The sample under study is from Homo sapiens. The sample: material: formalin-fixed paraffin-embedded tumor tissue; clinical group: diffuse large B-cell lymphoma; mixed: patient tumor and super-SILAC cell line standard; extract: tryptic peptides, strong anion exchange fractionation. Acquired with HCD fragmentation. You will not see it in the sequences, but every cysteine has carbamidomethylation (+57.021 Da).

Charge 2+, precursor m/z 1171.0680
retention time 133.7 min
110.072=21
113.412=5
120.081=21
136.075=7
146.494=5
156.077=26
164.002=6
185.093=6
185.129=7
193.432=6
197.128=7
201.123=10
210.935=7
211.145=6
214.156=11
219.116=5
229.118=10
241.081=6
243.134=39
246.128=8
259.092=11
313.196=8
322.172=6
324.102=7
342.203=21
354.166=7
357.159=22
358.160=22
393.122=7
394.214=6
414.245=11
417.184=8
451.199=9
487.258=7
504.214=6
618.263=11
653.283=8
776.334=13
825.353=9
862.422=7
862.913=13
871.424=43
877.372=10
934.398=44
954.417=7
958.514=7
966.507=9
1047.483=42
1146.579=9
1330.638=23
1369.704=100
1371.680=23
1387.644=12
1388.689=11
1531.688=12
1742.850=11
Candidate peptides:
  LEVEEPLGSGPSVLGTGTGGSGGFH	confident
Elemental formula: C101H157N27O37
Calculated monoisotopic mass: 2340.1234 Da
Error: -0.8 ppm
Matched intensity: 54%
Cleavages seen: 14 of 24
From protein: Lamin-B2 (LMNB2, Q03252)
Organism: Homo sapiens
Observed mass: 2340.121 Da
Order not fixed by the main ion series: L1-E2, P6-L7, G8-S9, P11-V13, G17-T18, G22-F24
Ion assignments:
imm(H) 110.072
imm(F) 120.081
y(1) 156.077
PS internal 185.093
EV-CO internal 201.123
PL internal 211.145
EV internal 229.118
EE-H2O internal 241.081
b(2) 243.134
EE internal 259.092
b(3) 342.203
EVE internal 358.160
y(4) 417.184
y(5) 504.214
y(7) 618.263
y(9) 776.334
y(20)-H2O^2 862.422
y(20)^2 871.424
y(10) 877.372
y(11) 934.398
y(12) 1047.483
y(15) 1330.638
y(16) 1387.644
y(18) 1531.688